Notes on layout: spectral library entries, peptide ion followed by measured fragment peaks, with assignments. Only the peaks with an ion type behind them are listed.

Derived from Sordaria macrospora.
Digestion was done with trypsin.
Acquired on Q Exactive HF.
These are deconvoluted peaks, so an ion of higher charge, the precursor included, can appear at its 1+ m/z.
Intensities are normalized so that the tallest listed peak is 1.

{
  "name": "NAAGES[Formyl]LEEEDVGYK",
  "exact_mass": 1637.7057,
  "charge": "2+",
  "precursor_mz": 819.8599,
  "mz": [1382.595, 186.087, 158.093, 968.420, 367.197, 839.377, 257.124, 466.266, 1196.534, 1453.634, 581.293, 240.097, 1081.500, 1325.577, 710.334, 187.072, 1178.520, 169.061, 147.113, 129.102, 310.175, 314.146, 950.409, 258.108, 302.099, 130.086, 136.076, 239.114, 443.188, 229.129, 297.120, 810.859, 245.078, 129.066, 426.164, 374.120],
  "I": [1.000, 0.806, 0.533, 0.462, 0.434, 0.420, 0.398, 0.381, 0.350, 0.274, 0.248, 0.230, 0.220, 0.194, 0.181, 0.127, 0.123, 0.118, 0.116, 0.112, 0.109, 0.104, 0.082, 0.078, 0.068, 0.065, 0.064, 0.063, 0.036, 0.035, 0.033, 0.033, 0.030, 0.029, 0.028, 0.025],
  "label": ["y12", "b2", "a2", "y8", "y3", "y7", "b3", "y4", "y10", "y13", "y5", "b3-NH3", "y9", "y11", "y6", "internal GE", "y10-H2O", "b2-NH3", "y1", "y1-H2O", "y2", "b4", "y8-H2O", "internal AGE", "internal GES[Formyl]", "y1-NH3", "Y immonium", "b3-H2O", "b5", "a3", "b4-NH3", "p-H2O 2+", "internal ES[Formyl]", "internal AG", "b5-NH3", "internal EED"]
}
P(correct): 90%

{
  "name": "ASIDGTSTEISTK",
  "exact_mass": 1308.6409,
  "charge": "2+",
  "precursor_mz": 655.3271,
  "mz": [1038.494, 1020.486, 765.397, 923.466, 678.365, 335.192, 448.277, 866.439, 577.318, 147.113, 905.456, 254.150],
  "I": [1.000, 0.647, 0.595, 0.577, 0.396, 0.392, 0.275, 0.225, 0.190, 0.164, 0.163, 0.153],
  "label": ["y10", "y10-H2O", "y7", "y9", "y6", "y3", "y4", "y8", "y5", "y1", "y9-H2O", "b3-H2O"]
}
P(correct): 99%